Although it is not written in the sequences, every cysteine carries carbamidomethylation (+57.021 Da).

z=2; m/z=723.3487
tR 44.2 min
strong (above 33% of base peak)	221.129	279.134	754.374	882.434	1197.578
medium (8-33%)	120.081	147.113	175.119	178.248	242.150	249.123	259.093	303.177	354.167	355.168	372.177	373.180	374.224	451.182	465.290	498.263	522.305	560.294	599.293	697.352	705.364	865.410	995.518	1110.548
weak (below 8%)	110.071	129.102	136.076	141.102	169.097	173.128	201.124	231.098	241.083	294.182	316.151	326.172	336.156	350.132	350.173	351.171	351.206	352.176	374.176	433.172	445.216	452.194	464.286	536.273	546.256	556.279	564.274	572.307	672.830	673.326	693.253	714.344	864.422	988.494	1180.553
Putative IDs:
- TFSDIQGHWAQR 99%
Modified residues: none
Elemental formula: C64H92N20O19
Calculated mass: 1444.6848 Da
Error: -1.3 ppm
Intensity explained: 58%
Cleavages seen: 10 of 11
Neutral mass: 1444.683 Da
Order not fixed by the main ion series: W9-A10
Explained peaks:
y1	175.119
y2	303.177
y4	560.294
y5	697.352
y6	754.374
y7	882.434
y8	995.518
y8++	498.263
y9	1110.548
y10	1197.578
y10++	599.293
y11++	672.830
b2	249.123
b3	336.156
b4	451.182
y7-NH3	865.410
y10-NH3	1180.553
b4-H2O	433.172
b5-H2O	546.256
a2	221.129
precursor-H2O++	714.344
IQ internal	242.150
SDI internal	316.151
FSD internal	350.132
imm(H)	110.071
imm(F)	120.081
y11++ isotope	673.326

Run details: Source organism: Moorella thermoacetica ATCC 39073. Recorded for this sample: strain: ATCC 39073. Digestion enzyme: trypsin. Measured on Orbitrap Fusion Lumos (HCD).